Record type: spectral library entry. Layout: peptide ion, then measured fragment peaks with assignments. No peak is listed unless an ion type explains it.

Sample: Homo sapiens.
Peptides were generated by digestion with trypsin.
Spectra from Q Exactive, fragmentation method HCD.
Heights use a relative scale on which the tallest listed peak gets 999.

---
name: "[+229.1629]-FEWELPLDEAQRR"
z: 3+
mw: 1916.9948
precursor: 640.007
mz_values: [120.081,159.092,175.119,230.170,265.662,321.178,326.171,330.183,349.244,377.239,492.765,506.282,549.308,642.333,659.359,664.366,692.359,757.358,793.409,821.404,870.443,906.491,934.487,967.497,984.526]
intensity_values: [278,221,409,518,144,96,113,507,101,160,243,532,149,98,127,148,443,144,268,999,113,93,276,236,108]
assignment: ["F immonium","W immonium","y1","tag ion","y4²⁺","y5-H2O²⁺","int(PLD)","y5²⁺","a1","b1","y8²⁺","b2","y9²⁺","y5-NH3","y5","a3","b3","y6-NH3","a4","b4","y7-NH3","a5","b5","y8-NH3","y8"]
Confidence in the match: 0.99

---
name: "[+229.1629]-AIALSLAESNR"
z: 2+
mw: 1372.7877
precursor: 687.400
mz_values: [158.092,175.119,202.082,230.170,272.135,273.212,301.207,359.167,376.194,386.296,414.292,485.329,576.274,598.412,667.433,678.398,678.891,685.445,689.358,776.390,780.518,798.528,869.569,889.477,960.510,998.609,1073.593]
intensity_values: [142,368,58,999,50,263,665,102,316,148,388,361,99,224,214,102,57,360,50,149,154,113,169,176,423,115,142]
assignment: ["y1-NH3","y1","int(SN)","tag ion","y2-NH3","a1","b1","y3-NH3","y3","a2","b2","b3","y5","b4","b5-H2O","prec-H2O²⁺","prec-NH3²⁺","b5","y6","y7","b6-H2O","b6","b7","y8","y9","b8","y10"]
Confidence in the match: 0.99